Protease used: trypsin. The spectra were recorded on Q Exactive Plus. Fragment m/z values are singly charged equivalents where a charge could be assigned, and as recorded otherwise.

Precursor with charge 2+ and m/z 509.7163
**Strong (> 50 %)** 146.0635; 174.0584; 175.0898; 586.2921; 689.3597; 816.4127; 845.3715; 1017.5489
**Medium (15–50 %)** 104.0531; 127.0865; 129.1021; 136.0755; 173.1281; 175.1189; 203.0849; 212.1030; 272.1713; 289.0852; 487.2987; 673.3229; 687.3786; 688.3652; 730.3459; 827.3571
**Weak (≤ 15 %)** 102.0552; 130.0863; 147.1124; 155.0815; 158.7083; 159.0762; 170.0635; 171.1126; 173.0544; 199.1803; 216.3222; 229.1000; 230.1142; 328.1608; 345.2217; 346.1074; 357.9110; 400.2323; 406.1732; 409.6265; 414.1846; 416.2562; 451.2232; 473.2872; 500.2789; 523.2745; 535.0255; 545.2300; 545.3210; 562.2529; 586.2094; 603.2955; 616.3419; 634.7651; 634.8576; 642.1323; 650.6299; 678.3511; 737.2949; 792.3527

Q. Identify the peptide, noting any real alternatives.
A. {"[Acetyl]-MDGSGEQPR": 0.99}

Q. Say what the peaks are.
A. E immonium = 102.0552, M immonium = 104.0531, a1 = 146.0635, int DG = 173.0544, b1 = 174.0584, y1 = 175.1189, y2 = 272.1713, b2 = 289.0852, y6-H2O++ = 328.1608, b3 = 346.1074, y3 = 400.2323, y8-H2O++ = 414.1846, y5 = 586.2921, y6 = 673.3229, y7 = 730.3459, y8-H2O = 827.3571, y8 = 845.3715

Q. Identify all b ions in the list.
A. b1, b2 and b3.

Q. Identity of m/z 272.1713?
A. m/z 272.1713 is due to y2, that is, the last 2 residues (PR), charge 1+.

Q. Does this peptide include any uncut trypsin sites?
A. No, none.